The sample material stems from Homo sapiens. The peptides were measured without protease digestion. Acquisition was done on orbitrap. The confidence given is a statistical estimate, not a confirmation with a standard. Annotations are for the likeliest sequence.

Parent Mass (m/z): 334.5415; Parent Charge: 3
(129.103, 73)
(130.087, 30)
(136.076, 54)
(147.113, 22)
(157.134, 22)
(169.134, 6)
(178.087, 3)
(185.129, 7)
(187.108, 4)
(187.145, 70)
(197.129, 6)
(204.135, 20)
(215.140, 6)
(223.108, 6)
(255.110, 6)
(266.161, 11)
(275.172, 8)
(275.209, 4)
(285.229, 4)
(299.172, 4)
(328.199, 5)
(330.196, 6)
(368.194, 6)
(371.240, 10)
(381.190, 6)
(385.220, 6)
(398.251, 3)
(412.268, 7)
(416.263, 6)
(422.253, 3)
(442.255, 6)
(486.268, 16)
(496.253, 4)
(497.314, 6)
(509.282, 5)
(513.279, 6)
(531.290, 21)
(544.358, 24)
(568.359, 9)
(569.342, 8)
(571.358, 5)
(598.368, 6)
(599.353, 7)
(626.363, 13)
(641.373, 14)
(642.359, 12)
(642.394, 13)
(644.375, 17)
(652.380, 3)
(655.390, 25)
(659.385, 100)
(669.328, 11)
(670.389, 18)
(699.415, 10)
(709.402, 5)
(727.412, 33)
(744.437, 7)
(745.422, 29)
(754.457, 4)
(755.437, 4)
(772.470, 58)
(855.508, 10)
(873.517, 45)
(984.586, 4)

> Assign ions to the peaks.
147.113 = y1 | 204.135 = y2 | 275.172 = y3 | 544.358 = y5 | 659.385 = y6 | 330.196 = y6^2 | 772.470 = y7 | 873.517 = y8 | 855.508 = b8 | 129.103 = y1-H2O | 130.087 = y1-NH3 | 187.108 = y2-NH3 | 641.373 = y6-H2O | 642.359 = y6-NH3 | 754.457 = y7-H2O | 755.437 = y7-NH3 | 299.172 = b5-NH3^2 | 385.220 = int(IDR) | 398.251 = int(RLAG) | 486.268 = int(TIDR)

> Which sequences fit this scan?
KTIDRLAGK (prob. 0.99)

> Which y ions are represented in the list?
y1, y2, y3, y5, y6, y7 and y8.

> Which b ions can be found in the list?
b8.

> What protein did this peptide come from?
Immunoglobulin alpha-2 heavy chain (P0DOX2), residues 429 to 437.

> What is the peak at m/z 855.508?
The peak at m/z 855.508 is b8: the first 8 residues (KTIDRLAG), charge 1+.